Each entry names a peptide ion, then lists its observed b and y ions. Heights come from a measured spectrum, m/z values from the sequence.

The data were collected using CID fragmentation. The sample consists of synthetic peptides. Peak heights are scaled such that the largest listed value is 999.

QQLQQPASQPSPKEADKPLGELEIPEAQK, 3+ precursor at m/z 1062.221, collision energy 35
346.2085	20	y3
370.2085	30	b3
498.2671	20	b4
572.3038	210	y5
626.3256	20	b5
662.3614	30	y12^2
685.3879	70	y6
726.4089	240	y13^2
783.9223	10	y14^2
794.4155	10	b7
814.4305	30	y7
819.4409	40	y15^2
867.4263	10	b16^2
881.4476	20	b8
883.9622	20	y16^2
927.5146	50	y8
931.4738	20	b17^2
996.5360	100	y18^2
1009.5061	30	b9
1040.0520	20	y19^2
1088.5785	350	y20^2
1113.5786	50	y10
1152.6077	20	y21^2
1196.1238	110	y22^2
1226.6627	10	y11
1231.6423	50	y23^2
1250.6376	20	b23^2
1280.1687	999	y24^2
1290.6437	20	b12
1307.1796	30	b24^2
1323.7155	200	y12
1344.1980	70	y25^2
1408.2273	50	y26^2
1420.2273	40	b26^2
1451.8104	80	y13
1464.7693	90	y27^2
1637.8745	10	y15
1733.8453	20	b16

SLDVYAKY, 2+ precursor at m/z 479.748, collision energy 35
182.0812	270	y1
201.1234	290	b2
310.1761	110	y2
316.1503	230	b3
379.6896	20	y6^2
381.2133	140	y3
389.2107	90	b7^2
415.2187	350	b4
436.2316	40	y7^2
544.2766	450	y4
578.2820	110	b5
643.3450	170	y5
649.3192	180	b6
758.3719	999	y6
777.4141	360	b7

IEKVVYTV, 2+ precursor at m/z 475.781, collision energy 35
219.1339	416	y2
243.1339	437	b2
371.2289	104	b3
382.1973	770	y3
417.2420	728	b7^2
419.2395	42	y7^2
470.2973	104	b4
569.3657	978	b5
580.3341	83	y5
708.4291	999	y6
732.4291	562	b6
833.4767	624	b7
837.4716	229	y7

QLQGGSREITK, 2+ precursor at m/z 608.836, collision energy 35
248.1605	400	y2
361.2445	200	y3
370.2085	200	b3
488.2645	599	y9^2
535.7831	599	b10^2
544.8066	599	y10^2
847.4632	999	y8
856.4272	400	b8
969.5112	400	b9
975.5218	599	y9
1070.5588	400	b10
1088.6058	200	y10

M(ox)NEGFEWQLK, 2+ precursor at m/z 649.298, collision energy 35
260.1969	100	y2
262.0856	220	b2
388.2554	140	y3
391.1282	330	b3
448.1497	50	b4
574.3348	440	y4
575.7800	140	y9^2
595.2181	150	b5
703.3774	440	y5
724.2607	140	b6
850.4457	180	y6
907.4672	999	y7
910.3400	70	b7
1036.5098	310	y8
1038.3986	100	b8
1150.5527	50	y9
1151.4827	130	b9

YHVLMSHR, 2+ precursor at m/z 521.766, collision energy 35
175.1190	143	y1
257.1446	24	b4^2
301.1295	785	b2
312.1779	48	y2
322.1709	24	y5^2
399.2099	143	y3
400.1979	500	b3
434.7104	24	b7^2
440.2345	285	y7^2
513.2820	666	b4
530.2504	214	y4
643.3344	595	y5
644.3225	214	b5
742.4028	999	y6
868.4134	71	b7